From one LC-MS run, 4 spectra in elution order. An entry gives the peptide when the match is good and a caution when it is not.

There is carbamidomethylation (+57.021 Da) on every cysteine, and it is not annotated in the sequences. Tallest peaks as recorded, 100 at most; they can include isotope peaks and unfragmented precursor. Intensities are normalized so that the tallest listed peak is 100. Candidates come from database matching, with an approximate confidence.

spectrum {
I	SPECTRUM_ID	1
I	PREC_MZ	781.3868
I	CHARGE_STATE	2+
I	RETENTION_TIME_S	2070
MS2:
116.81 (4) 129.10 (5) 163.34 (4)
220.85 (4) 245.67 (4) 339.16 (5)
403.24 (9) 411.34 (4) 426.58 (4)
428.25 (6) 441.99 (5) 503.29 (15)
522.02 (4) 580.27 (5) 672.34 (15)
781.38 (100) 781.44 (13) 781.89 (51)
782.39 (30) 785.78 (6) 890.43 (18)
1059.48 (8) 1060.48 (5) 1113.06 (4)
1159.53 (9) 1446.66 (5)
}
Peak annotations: 403.24: b3+ | 503.29: y5+ | 580.27: y12++ | 672.34: b6+ | 781.38: precursor++ | 781.89: precursor++ isotope | 782.39: precursor++ 2nd isotope | 890.43: y9+ | 1059.48: b10+ | 1060.48: b10+ isotope | 1159.53: y12+
Peptide matches:
1) VFRPGDSANDSLAGR, probability 60%
2) none of these, probability 40%

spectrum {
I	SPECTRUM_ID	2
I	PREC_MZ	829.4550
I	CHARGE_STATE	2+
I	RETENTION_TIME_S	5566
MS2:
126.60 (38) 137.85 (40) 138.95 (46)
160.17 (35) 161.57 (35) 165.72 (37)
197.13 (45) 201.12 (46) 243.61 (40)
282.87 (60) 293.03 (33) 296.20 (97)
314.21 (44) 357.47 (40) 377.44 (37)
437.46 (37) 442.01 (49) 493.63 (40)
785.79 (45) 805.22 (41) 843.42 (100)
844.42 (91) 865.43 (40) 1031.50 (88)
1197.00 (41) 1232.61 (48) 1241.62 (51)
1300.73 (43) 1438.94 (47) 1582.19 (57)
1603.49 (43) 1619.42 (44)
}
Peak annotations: 201.12: b2+ | 296.20: b3-H2O+ | 314.21: b3+ | 843.42: y7+ | 844.42: y7+ isotope | 1031.50: y9+
Peptide matches:
1) VTLLSLSTPENNEIK, probability 90%
Explained intensity: 29%
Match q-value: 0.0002
Taxon: Sparus aurata

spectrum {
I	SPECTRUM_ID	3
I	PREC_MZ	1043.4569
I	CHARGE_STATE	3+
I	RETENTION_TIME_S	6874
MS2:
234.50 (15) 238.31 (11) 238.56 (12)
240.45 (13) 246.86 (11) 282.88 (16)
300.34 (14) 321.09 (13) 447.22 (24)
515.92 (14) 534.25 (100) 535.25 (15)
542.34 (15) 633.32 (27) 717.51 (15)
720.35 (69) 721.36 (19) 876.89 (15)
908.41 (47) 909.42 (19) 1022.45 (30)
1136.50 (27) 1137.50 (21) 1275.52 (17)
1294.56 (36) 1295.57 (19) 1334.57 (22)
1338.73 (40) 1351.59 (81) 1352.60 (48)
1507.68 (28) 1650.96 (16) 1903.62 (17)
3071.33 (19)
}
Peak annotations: 447.22: y4+ | 534.25: y5+ | 535.25: y5+ isotope | 633.32: y6+ | 720.35: y7+ | 721.36: y7+ isotope | 1022.45: y10+ | 1136.50: y11+ | 1137.50: y11+ isotope | 1294.56: y13+ | 1295.57: y13+ isotope | 1334.57: y14-NH3+ | 1351.59: y14+ | 1352.60: y14+ isotope | 1507.68: y16+
Peptide matches:
1) VSYASDGLDGMAGSFYGVGGTNNGMSVSGNEK, probability 90%
Explained intensity: 63%
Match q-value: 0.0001
Taxon: Sparus aurata

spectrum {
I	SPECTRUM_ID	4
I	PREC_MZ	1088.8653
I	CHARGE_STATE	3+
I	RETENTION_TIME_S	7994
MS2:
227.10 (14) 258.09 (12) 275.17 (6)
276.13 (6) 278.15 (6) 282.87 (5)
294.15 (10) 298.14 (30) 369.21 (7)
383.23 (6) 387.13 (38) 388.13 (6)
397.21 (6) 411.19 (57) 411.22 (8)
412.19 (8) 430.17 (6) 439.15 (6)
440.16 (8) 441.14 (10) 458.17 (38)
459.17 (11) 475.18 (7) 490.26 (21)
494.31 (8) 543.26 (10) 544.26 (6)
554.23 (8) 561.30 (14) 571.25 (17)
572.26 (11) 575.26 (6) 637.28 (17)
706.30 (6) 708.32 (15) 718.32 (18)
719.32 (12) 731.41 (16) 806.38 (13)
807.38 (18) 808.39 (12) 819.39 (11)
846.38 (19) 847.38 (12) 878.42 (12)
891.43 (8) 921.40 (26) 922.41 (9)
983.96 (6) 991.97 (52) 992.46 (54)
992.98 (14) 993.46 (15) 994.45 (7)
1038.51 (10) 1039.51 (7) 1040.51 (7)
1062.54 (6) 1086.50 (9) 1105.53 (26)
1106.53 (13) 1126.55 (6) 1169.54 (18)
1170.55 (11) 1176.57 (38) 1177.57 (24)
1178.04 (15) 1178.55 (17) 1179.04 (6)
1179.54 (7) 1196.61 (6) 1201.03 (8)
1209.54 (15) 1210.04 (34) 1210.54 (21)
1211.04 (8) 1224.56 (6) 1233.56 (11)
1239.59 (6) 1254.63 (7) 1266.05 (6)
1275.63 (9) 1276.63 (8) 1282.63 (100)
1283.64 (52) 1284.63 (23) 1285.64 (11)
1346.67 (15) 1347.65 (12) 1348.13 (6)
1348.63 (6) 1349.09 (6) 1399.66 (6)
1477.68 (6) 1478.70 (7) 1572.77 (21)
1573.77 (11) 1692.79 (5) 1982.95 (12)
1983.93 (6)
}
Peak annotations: 227.10: int. PE | 275.17: y2+ | 298.14: int. PEA | 397.21: int. PEAV | 411.19: int. PPTD | 412.19: int. PPTD isotope | 439.15: int. CFM | 490.26: y4+ | 561.30: b5+ | 575.26: int. PAVCF | 637.28: int. PPTDPE | 706.30: int. PAVCFM | 731.41: b7+ | 806.38: y7+ | 891.43: b8+ | 921.40: y8+ | 922.41: y8+ isotope | 991.97: y19++ | 992.46: y9+ | 993.46: y9+ isotope | 1038.51: b9+ | 1039.51: b9+ isotope | 1040.51: b9+ 2nd isotope | 1105.53: y10+ | 1106.53: y10+ isotope | 1169.54: b10+ | 1170.55: b10+ isotope | 1176.57: y11+ | 1177.57: y11+ isotope | 1254.63: a11+ | 1275.63: y12+ | 1276.63: y12+ isotope | 1282.63: b11+ | 1283.64: b11+ isotope | 1284.63: b11+ 2nd isotope | 1285.64: b11+ 3rd isotope | 1346.67: y13+ | 1478.70: y28-NH3++ | 1572.77: y15+ | 1573.77: y15+ isotope | 1692.79: b15+ | 1982.95: y19+
Peptide matches:
1) KYTAPAVCFMIPPTDPEAVAIADNMASQQK, probability 99%
Explained intensity: 57%
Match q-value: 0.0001
Taxon: Sparus aurata

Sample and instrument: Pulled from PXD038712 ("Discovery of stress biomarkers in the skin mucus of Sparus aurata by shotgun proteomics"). Material from Sparus aurata was analysed. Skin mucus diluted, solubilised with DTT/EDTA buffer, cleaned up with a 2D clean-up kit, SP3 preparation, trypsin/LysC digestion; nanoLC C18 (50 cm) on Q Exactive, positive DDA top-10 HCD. Sample details: material: skin mucus; treatment: hypoxia. Digest: trypsin. Instrument of acquisition: Q Exactive.